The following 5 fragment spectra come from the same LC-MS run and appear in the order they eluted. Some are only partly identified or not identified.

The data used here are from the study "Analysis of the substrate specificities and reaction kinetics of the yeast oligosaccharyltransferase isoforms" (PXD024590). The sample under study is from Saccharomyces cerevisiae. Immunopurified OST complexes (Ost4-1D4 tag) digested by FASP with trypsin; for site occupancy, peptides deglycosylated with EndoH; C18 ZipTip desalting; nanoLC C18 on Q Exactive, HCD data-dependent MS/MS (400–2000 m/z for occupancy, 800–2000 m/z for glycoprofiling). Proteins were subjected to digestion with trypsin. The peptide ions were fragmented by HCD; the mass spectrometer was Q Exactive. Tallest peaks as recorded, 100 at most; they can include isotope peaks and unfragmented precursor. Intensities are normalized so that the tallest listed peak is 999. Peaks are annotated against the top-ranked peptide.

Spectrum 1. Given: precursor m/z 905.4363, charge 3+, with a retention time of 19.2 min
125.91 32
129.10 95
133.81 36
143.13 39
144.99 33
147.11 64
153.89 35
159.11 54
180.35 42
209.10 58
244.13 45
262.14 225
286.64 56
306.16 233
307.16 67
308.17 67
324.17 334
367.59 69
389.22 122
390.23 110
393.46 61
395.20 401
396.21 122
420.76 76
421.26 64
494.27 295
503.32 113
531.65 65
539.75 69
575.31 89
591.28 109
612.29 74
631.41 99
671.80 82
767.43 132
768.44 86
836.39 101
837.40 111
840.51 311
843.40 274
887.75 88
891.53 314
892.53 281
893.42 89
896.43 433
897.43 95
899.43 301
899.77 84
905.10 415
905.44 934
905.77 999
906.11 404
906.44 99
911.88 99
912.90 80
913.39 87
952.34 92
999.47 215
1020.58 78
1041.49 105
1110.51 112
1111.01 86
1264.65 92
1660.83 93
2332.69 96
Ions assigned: y1 +K at 147.11 | y2 +D at 262.14 | y3 +K at 390.23 | y4 +I at 503.32 | y5 +K at 631.41 | y7 +PY at 891.53 | y8 +E at 1020.58 | y9^2 +E at 575.31 | y10 +D at 1264.65 | y19^2 at 1110.51 | b3 +SVH at 324.17 | b4 +A at 395.20 | b5 +V at 494.27 | b10 at 1041.49 | b17^2 at 911.88 | y1-H2O at 129.10 | y2-H2O at 244.13 | b3-H2O at 306.16 | b8-H2O at 837.40 | b12-H2O^2 at 591.28 | a2 at 159.11 | precursor-NH3^3 at 899.43 | precursor^3 at 905.10 | internal HA at 209.10 | internal VHA at 308.17 | internal PYK at 389.22 | b3-H2O isotope at 307.16 | b4 isotope at 396.21 | y7 isotope at 892.53 | precursor-NH3^3 isotope at 899.77 | precursor^3 isotope at 905.44 | precursor^3 2nd isotope at 905.77 | precursor^3 3rd isotope at 906.11 | y19^2 isotope at 1111.01
Best match: SVHAVHSHADGTSYDEEPYKIKDK selected as M+1 [99%]

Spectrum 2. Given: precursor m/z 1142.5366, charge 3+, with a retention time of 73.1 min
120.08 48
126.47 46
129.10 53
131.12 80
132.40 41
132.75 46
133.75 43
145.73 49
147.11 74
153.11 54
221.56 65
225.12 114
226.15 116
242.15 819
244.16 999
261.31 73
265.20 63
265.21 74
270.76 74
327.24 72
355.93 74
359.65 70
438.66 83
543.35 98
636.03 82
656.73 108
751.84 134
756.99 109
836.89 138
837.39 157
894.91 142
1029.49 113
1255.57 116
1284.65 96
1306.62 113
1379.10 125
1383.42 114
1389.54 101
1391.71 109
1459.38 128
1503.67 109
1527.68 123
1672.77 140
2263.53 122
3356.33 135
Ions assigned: y1 +K at 147.11 | y2 +P at 244.16 | y5 +LSV at 543.35 | y13^2 at 751.84 | y15 +GI at 1672.77 | y15^2 at 836.89 | y24^2 at 1306.62 | b2 +LQ at 242.15 | b11 at 1255.57 | y1-H2O at 129.10 | y2-H2O at 226.15 | y28-NH3^2 at 1527.68 | b2-NH3 at 225.12 | a3 at 327.24 | y15^2 isotope at 837.39
Best match: LQIN(+0.98)DNDNNNVNAVVDGINNDNSDHYLSVPK [30%]; else LQINDNDNNNVNAVVDGINNDNSDHYLSVPK selected as M+1 [20%]; else LQINDN(+0.98)DNNNVNAVVDGINNDNSDHYLSVPK [20%]
A deamidated peptide is hard to tell from a heavier isotope of the unmodified one.

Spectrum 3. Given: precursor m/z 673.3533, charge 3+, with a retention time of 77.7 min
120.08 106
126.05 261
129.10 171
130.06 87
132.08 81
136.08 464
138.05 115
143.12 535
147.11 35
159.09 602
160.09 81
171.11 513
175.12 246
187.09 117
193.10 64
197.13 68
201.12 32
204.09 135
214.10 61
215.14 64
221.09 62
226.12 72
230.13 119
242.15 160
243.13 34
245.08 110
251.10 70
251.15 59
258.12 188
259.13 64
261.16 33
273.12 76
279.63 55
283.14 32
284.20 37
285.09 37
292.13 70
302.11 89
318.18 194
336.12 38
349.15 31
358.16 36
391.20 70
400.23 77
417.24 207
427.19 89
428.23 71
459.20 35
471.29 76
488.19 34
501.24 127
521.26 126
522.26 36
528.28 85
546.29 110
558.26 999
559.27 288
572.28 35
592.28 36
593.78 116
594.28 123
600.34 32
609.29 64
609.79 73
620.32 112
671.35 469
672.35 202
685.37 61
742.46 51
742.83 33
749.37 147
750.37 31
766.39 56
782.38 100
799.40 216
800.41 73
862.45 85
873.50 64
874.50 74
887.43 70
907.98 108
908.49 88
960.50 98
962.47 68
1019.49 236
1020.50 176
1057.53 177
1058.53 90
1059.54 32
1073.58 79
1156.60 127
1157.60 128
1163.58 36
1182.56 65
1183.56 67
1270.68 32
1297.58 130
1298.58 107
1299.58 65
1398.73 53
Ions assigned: nothing assigned
Best match: not identified

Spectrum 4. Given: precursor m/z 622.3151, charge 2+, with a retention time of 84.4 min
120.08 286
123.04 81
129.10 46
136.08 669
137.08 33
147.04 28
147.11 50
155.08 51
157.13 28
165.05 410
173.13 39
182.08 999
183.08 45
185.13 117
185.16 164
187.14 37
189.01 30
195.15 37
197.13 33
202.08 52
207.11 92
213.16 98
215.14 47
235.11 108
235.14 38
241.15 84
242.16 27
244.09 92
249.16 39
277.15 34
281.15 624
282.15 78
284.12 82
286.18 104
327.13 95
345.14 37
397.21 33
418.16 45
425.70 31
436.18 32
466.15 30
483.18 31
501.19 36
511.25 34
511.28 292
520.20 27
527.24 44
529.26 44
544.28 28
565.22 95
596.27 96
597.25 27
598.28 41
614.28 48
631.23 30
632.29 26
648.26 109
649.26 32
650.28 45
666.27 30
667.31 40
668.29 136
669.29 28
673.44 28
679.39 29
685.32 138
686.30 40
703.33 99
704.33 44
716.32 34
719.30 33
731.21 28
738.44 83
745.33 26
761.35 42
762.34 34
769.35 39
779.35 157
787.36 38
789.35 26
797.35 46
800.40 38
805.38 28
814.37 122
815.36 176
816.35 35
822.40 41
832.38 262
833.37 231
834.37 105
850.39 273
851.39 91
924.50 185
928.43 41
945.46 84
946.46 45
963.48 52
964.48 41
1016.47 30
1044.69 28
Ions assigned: y1 +Y at 182.08 | y2 +V at 281.15 | b2 +FS at 235.11 | b4 +SN at 436.18 | b5 +E at 565.22 | b6 +T at 666.27 | b7 +L at 779.35 | b8 +A at 850.39 | b9 +I at 963.48 | b6-H2O at 648.26 | b7-H2O at 761.35 | b7-NH3 at 762.34 | b8-H2O at 832.38 | b9-H2O at 945.46 | b9-NH3 at 946.46 | a2 at 207.11 | a8 at 822.40 | internal LA-CO at 157.13 | internal LA at 185.13 | internal IV-CO at 185.16 | internal TL-CO at 187.14 | internal TL-H2O at 197.13 | internal SN at 202.08 | internal IV at 213.16 | internal TL at 215.14 | internal NE at 244.09 | internal TLA at 286.18 | internal NET-H2O at 327.13 | internal NET at 345.14 | internal SSNE at 418.16 | immonium F at 120.08 | immonium Y at 136.08 | immonium Y isotope at 137.08 | y1 isotope at 183.08 | y2 isotope at 282.15 | b6-H2O isotope at 649.26 | b8 isotope at 851.39 | b9 isotope at 964.48
Best match: FSSNETLAIVY [99%]

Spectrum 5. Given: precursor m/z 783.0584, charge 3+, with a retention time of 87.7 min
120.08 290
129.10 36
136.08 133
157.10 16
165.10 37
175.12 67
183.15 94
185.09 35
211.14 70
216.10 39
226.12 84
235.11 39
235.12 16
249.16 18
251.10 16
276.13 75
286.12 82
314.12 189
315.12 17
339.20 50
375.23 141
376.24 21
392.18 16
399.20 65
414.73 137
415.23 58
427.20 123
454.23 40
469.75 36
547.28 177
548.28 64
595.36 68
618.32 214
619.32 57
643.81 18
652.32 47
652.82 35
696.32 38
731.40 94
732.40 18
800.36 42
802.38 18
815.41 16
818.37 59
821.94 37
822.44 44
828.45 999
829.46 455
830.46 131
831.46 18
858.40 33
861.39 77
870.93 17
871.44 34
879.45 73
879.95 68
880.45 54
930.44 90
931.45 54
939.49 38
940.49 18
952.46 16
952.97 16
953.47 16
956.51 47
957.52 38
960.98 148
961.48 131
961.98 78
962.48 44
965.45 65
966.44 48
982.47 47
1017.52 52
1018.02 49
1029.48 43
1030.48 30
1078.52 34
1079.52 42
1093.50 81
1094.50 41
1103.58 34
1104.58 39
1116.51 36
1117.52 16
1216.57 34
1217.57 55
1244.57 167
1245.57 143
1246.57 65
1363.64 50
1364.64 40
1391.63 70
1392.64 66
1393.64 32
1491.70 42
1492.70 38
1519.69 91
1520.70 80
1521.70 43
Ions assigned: y1 +R at 175.12 | y3 +IS at 375.23 | y5 +GD at 547.28 | y6 +A at 618.32 | y7 +L at 731.40 | y8 +P at 828.45 | y8^2 at 414.73 | y9 +Q at 956.51 | y10 +F at 1103.58 | y15^2 at 821.94 | y16^2 +D at 879.45 | y17^2 +Y at 960.98 | y18^2 +L at 1017.52 | b3 +C(+39.99)AV at 314.12 | b4 +L at 427.20 | b7 +YDR at 861.39 | b9 +PA at 1029.48 | b10 +S at 1116.51 | b11 +Q at 1244.57 | b12 +F at 1391.63 | b12^2 at 696.32 | b13 +Q at 1519.69 | y9-NH3 at 939.49 | y9-H2O^2 at 469.75 | y16-NH3^2 at 870.93 | y17-NH3^2 at 952.46 | b14-NH3^2 at 800.36 | a3 at 286.12 | a4 at 399.20 | a11 at 1216.57 | a12 at 1363.64 | a13 at 1491.70 | internal PL-CO at 183.15 | internal PL at 211.14 | internal SQ at 216.10 | internal QP at 226.12 | internal QF at 276.13 | internal QPL at 339.20 | internal LYD at 392.18 | internal PLAGD at 454.23 | internal LYDR at 548.28 | immonium F at 120.08 | immonium Y at 136.08 | b3 isotope at 315.12 | y3 isotope at 376.24 | y8^2 isotope at 415.23 | y6 isotope at 619.32 | y7 isotope at 732.40 | y15^2 isotope at 822.44 | y8 isotope at 829.46 | y8 2nd isotope at 830.46 | y8 3rd isotope at 831.46 | y16-NH3^2 isotope at 871.44 | y16^2 isotope at 879.95 | y16^2 2nd isotope at 880.45 | y9-NH3 isotope at 940.49 | y17-NH3^2 isotope at 952.97 | y17-NH3^2 2nd isotope at 953.47 | y9 isotope at 957.52 | y17^2 isotope at 961.48 | y17^2 2nd isotope at 961.98 | y17^2 3rd isotope at 962.48 | y18^2 isotope at 1018.02 | b9 isotope at 1030.48 | y10 isotope at 1104.58 | b10 isotope at 1117.52 | b11 isotope at 1245.57 | b11 2nd isotope at 1246.57 | a12 isotope at 1364.64 | b12 isotope at 1392.64 | b12 2nd isotope at 1393.64 | a13 isotope at 1492.70 | b13 isotope at 1520.70 | b13 2nd isotope at 1521.70
Best match: C(+39.99)AVLYDRPASQFQPLAGDISR [70%]